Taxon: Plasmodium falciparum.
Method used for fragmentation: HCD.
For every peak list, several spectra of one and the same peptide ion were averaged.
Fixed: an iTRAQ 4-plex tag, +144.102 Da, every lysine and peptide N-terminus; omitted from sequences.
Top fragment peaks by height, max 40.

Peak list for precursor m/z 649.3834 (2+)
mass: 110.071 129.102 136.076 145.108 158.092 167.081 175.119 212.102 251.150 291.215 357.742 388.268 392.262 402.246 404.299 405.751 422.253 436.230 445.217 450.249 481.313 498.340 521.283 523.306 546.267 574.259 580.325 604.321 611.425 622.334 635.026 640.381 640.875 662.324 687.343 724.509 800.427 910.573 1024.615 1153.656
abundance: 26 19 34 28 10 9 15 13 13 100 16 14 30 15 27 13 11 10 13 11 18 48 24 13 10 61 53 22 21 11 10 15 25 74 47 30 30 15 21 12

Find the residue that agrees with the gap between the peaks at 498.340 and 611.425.
Gap of 113.085 observed, consistent with residue mass 113.084 for leucine or isoleucine (L/I).

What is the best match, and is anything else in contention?
* ENGELLPILR - high, 99%

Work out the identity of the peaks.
[(145.108, "cleaved tag"), (158.092, "y1-NH3+"), (175.119, "y1+"), (445.217, "b3+"), (481.313, "y4-NH3+"), (498.340, "y4+"), (546.267, "a4+"), (574.259, "b4+"), (611.425, "y5+"), (640.381, "prec-H2O++"), (640.875, "prec-NH3++"), (687.343, "b5+"), (724.509, "y6+"), (800.427, "b6+"), (910.573, "y8+"), (1024.615, "y9+")]

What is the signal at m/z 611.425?
The peak at m/z 611.425 comes from y5+, that is, the last 5 residues (LPILR), charge 1+.

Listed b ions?
b3, b4, b5 and b6.